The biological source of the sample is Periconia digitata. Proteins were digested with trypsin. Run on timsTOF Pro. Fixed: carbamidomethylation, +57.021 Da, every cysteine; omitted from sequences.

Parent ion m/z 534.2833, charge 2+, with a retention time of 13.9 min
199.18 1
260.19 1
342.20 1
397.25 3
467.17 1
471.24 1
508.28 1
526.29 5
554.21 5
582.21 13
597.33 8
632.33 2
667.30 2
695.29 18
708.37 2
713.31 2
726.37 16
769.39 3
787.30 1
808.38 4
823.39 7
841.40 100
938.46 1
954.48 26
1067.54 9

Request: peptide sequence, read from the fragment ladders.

Since the precursor at m/z 534.2833 has charge 2+, its neutral mass is 1066.552 Da.

Take water plus a proton (19.018) as the start and read the y series from the C-terminus:
y2 260.19: +241.17 = possibly K + L/I (order not shown)
y3 397.25: +137.06 = H
y4 526.29: +129.04 = E
y5 597.33: +71.04 = A
y6 726.37: +129.04 = E
y7 841.40: +115.03 = D
y8 954.48: +113.08 = L/I
From the last y ion up to MH+: 113.08 = L/I

b series, reading in from the N-terminus, initial value a proton (1.007):
b(n) 342.20: +341.19 = an unresolved gap
b(n) 471.24: +129.04 = E
b(n) 808.38: +337.14 = an unresolved gap
Gap between the last b ion and the whole peptide (MH+, less water): 241.17 = possibly K + L/I (order not shown)

Partial sequence: LLDEAEH<gap 241.17>. Each L may be isoleucine.

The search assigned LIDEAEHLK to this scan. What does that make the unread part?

The gap of 241.17 is LK, calculated 241.179.
Its calculated mass is 1066.566 Da, and the precursor gives 1066.552.

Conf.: 99%
Assignments:
199.18 → a2
260.19 → y2
342.20 → b3
397.25 → y3
471.24 → b4
508.28 → y4-H2O
526.29 → y4
597.33 → y5
708.37 → y6-H2O
726.37 → y6
808.38 → b7
823.39 → y7-H2O
841.40 → y7
954.48 → y8